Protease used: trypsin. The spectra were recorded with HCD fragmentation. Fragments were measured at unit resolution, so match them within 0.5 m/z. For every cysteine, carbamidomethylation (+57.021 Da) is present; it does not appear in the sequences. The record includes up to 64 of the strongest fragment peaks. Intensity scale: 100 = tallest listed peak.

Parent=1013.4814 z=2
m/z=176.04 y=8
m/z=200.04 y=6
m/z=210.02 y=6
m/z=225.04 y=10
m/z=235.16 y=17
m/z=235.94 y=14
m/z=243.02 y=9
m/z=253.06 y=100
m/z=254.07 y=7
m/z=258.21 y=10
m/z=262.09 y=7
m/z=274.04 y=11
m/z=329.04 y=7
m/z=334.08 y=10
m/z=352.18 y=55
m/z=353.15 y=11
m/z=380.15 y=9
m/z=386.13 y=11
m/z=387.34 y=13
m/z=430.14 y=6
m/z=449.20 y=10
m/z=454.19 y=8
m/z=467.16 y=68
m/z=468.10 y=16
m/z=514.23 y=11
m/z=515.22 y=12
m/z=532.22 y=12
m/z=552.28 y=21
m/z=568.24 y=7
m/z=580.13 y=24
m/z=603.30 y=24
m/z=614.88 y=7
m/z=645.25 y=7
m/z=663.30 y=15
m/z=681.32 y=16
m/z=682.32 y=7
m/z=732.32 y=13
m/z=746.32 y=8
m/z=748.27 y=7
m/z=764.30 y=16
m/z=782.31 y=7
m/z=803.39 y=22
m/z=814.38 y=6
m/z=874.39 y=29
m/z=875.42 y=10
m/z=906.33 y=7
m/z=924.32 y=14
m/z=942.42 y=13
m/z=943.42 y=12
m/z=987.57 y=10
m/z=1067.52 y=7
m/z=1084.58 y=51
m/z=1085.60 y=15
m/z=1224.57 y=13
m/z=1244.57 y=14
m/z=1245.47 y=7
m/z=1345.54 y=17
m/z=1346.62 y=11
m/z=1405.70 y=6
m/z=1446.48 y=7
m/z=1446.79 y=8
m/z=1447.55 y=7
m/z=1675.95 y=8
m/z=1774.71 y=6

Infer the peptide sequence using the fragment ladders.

The precursor ion (m/z 1013.4814, charge 2+) has a neutral mass of 2024.948 Da.

From a start of water plus a proton (19.018), the y ions read from the C-terminal end:
y ion 532.22: +513.20 = a gap that this step does not resolve
y ion 603.30: +71.08 = A
y ion 732.32: +129.02 = E
y ion 803.39: +71.07 = A
y ion 874.39: +71.00 = A
y ion 987.57: +113.18 = L/I
y ion 1084.58: +97.01 = P
y ion 1244.57: +159.99 = C(+57.02)
y ion 1345.54: +100.97 = T
y ion 1446.79: +101.25 = T
Mass difference, last y ion to MH+: 579.17 = a gap that this step does not resolve

Stepping through the b ions from the N-terminus, beginning from a proton (1.007):
b2 253.06: +252.05 = a gap (could be D + H, in either order)
b3 352.18: +99.12 = V
b4 467.16: +114.98 = D
b5 580.13: +112.97 = L/I
b6 681.32: +101.19 = T
b7 782.31: +100.99 = T
b8 942.42: +160.11 = C(+57.02)

What the steps support is <252.05>VDLTTCPLAAEA<513.20>; they leave the rest open. Each L may be isoleucine.

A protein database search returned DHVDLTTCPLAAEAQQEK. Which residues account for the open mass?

Gap 252.05 -> DH (252.086)
Gap 513.20 -> QQEK (513.255)
Total: 2024.947 Da calculated, 2024.948 Da from the precursor.

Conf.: firm, 99%
Peak assignments: 225.04 a2; 235.16 b2-H2O; 253.06 b2; 258.21 y2-H2O; 334.08 b3-H2O; 352.18 b3; 353.15 b3 13C; 386.13 y3-H2O; 449.20 b4-H2O; 467.16 b4; 468.10 b4 13C; 514.23 y4-H2O; 515.22 y4-NH3; 532.22 y4; 552.28 a5; 580.13 b5; 603.30 y5; 663.30 b6-H2O; 681.32 b6; 682.32 b6 13C; 732.32 y6; 764.30 b7-H2O; 782.31 b7; 803.39 y7; 874.39 y8; 875.42 y8 13C; 924.32 b8-H2O; 942.42 b8; 987.57 y9; 1067.52 y10-NH3; 1084.58 y10; 1085.60 y10 13C; 1244.57 y11; 1245.47 y11 13C; 1345.54 y12; 1346.62 y12 13C; 1405.70 b13-H2O; 1446.79 y13